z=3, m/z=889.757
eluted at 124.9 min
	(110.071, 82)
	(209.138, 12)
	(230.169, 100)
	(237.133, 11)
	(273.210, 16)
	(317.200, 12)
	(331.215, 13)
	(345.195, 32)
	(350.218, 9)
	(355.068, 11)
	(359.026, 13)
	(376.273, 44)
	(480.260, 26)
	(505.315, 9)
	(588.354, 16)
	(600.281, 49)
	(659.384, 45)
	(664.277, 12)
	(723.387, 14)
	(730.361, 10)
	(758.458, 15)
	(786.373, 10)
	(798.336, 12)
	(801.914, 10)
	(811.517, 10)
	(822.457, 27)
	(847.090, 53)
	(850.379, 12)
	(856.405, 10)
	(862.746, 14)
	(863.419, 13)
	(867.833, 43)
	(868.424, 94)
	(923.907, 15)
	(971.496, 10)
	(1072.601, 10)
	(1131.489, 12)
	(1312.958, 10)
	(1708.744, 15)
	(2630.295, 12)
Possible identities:
1. (tmt)-DM(ox)GDSVSEESNQALHVAM(ox)EK(tmt) (probable, 90%)
PTMs: a TMT 6/10/11-plex tag on the N-terminus, oxidation on M2, oxidation on M18 and a TMT 6/10/11-plex tag on K20; Molecular formula: C103[13C]8H181N27[15N]2O42S2; Share of listed intensity explained: 64%; Cleavages seen: 9 of 19; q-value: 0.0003; Protein match: Golgin subfamily A member 2 (Golga2, Q62839); Location: 784-803; Organism: Rattus norvegicus; Stretches of unproven order: M2-D4, S5-V6, S7-A13, A17-M18
Fragment ions:
376.273  y1
505.315  y2
723.387  y4
822.457  y5
480.260  y6 2+
1072.601  y7
345.195  b1
664.277  b4
850.379  b6
1708.744  b14
588.354  y3-CH4SO
758.458  y5-CH4SO
600.281  b4-CH4SO
786.373  b6-CH4SO
1131.489  b9-CH4SO
317.200  a1
868.424  prec-CH4SO 3+
350.218  int. LHV
110.071  imm(H)
230.169  cleaved tag

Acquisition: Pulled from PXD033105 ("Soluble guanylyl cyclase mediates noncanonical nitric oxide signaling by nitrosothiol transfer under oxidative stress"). Organisms in this study: Mus musculus and Rattus norvegicus. Proteins digested with trypsin, TMT 10-plex labelled, pooled, high-pH RP fractionated; biotinylated (formerly S-nitrosated) peptides enriched by avidin affinity; nano-LC C18 on Orbitrap, data-dependent CID MS/MS. Digestion enzyme: trypsin. The spectra were recorded on Q Exactive HF.